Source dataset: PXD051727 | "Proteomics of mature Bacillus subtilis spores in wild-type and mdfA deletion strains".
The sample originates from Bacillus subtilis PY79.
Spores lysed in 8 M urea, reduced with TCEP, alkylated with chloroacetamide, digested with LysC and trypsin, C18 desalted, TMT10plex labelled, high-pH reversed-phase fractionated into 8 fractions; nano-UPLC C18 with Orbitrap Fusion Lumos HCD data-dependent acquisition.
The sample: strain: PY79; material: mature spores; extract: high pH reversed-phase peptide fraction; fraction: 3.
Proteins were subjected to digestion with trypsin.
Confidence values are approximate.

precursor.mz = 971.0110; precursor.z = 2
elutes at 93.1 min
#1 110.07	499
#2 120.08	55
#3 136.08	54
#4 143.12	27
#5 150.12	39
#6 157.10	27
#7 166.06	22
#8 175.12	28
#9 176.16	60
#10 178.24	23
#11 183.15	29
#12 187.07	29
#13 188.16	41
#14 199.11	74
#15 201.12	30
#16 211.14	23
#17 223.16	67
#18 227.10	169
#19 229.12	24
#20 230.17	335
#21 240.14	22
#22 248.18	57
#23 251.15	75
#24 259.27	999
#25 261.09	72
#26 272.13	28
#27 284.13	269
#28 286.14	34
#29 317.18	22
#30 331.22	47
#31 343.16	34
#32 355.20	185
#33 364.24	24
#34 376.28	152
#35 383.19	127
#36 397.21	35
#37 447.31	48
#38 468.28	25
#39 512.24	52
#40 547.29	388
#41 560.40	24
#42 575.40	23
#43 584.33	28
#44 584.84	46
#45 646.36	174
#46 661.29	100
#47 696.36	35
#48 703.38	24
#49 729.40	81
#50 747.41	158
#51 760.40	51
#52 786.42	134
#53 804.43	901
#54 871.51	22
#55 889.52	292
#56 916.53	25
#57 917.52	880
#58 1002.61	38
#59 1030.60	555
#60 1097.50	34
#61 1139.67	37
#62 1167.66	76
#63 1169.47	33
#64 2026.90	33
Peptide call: (tmt)-TTDVTGIIHLPEGVEM
Posterior probability: 0.99
Formula: C82[13C]4H142N19[15N]O28S
Theoretical neutral mass: 1940.0128 Da
Matched intensity: 72%
Backbone bonds with an ion: 9 of 15
Taxon: Bacillus subtilis
Cleavage: one end was not made by the enzyme
Fragment matches: 110.07 = imm H; 157.10 = internal GV; 183.15 = internal LP-CO; 187.07 = internal EG; 199.11 = internal PE-CO; 201.12 = internal VT; 211.14 = internal LP; 223.16 = internal IH-CO; 227.10 = internal PE; 229.12 = internal VE; 230.17 = intact tag; 251.15 = internal IH; 261.09 = y(2)-H2O+; 284.13 = internal PEG; 286.14 = internal EGV; 331.22 = b(1)+; 364.24 = internal IIH; 383.19 = internal PEGV; 397.21 = internal LPEG; 512.24 = internal PEGVE; 547.29 = b(3)+; 584.33 = b(9)++; 646.36 = b(4)+; 661.29 = y(6)+; 729.40 = b(5)-H2O+; 747.41 = b(5)+; 786.42 = b(6)-H2O+; 804.43 = b(6)+; 889.52 = a(7)+; 917.52 = b(7)+; 1002.61 = a(8)+; 1030.60 = b(8)+; 1139.67 = a(9)+; 1167.66 = b(9)+